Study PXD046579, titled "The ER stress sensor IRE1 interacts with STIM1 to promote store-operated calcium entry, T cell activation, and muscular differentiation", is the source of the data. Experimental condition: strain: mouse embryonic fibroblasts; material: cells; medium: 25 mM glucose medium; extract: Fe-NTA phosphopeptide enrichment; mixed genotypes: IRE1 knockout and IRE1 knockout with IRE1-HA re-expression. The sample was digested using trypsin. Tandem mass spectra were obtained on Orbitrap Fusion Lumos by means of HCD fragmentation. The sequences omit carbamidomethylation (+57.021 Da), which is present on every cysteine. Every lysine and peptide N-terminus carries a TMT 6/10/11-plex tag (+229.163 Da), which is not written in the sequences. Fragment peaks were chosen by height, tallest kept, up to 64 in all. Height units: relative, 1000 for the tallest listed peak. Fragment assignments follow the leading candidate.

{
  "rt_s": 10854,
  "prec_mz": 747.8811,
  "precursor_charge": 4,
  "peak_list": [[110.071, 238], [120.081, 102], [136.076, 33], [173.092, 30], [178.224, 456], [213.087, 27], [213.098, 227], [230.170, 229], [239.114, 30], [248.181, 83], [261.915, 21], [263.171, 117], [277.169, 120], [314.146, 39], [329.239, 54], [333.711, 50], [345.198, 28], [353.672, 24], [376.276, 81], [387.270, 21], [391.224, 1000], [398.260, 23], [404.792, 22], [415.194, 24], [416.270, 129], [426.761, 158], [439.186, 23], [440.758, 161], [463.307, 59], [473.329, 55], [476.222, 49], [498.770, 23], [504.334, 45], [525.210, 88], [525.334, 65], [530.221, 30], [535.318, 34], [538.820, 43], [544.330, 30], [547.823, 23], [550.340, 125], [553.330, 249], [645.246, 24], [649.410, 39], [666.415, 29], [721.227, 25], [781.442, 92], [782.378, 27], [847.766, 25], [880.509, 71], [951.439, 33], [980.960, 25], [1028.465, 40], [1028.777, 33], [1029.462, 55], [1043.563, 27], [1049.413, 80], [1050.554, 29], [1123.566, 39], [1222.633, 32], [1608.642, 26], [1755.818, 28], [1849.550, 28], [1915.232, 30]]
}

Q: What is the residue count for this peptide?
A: It contains 23 residues.

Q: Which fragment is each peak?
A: 110.071: imm. H, 120.081: imm. F, 173.092: internal TA, 213.098: y2, 230.170: tag ion, 239.114: internal TH, 277.169: b3^2+, 314.146: y3, 329.239: b1, 333.711: b4^2+, 391.224: b5^2+, 398.260: b2-H2O, 415.194: y4, 416.270: b2, 440.758: b6^2+, 525.334: a3, 530.221: y5, 535.318: b3-H2O, 538.820: b8-H2O^2+, 544.330: internal AKD, 547.823: b8^2+, 553.330: b3, 645.246: y6, 666.415: b4, 781.442: b5, 782.378: y12^2+, 880.509: b6

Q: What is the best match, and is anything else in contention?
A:
  VSHIDVITAEMAKDFVEDDTTHG	99%

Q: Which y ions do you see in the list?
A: y2, y3, y4, y5, y6 and y12.

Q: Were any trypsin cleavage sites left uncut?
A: Missed sites: 1, after K13.

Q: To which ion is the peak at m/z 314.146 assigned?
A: Identity of m/z 314.146: y3 - the last 3 residues (THG), charge 1+.